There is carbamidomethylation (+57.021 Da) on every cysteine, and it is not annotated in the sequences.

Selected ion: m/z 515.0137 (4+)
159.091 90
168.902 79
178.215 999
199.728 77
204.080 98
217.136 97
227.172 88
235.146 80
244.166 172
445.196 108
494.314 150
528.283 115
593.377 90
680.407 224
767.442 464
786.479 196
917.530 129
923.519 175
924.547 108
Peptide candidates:
1. DGK[GG]LPFCAMGVSSVIHPK (prob. 90%)
Mods: a diglycine remnant of ubiquitin on K3; Monoisotopic mass: 2056.0234 Da; Precursor error: +1.1 ppm; Bonds covered: 7 of 17; From protein: Oxygen-dependent coproporphyrinogen-III oxidase, mitochondrial (CPOX, P36551); Location: 233-250; Observed mass: 2056.026 Da
Interpreted peaks: 767.442 -> y7; 680.407 -> y6; 923.519 -> y9; 244.166 -> y2; 494.314 -> y4; 528.283 -> b4; 593.377 -> y5

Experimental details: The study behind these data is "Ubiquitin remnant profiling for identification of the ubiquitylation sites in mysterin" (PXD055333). The sample was sourced from Homo sapiens. For digestion, trypsin was used. The instrument in this experiment was Orbitrap Fusion Lumos; ions were fragmented by HCD.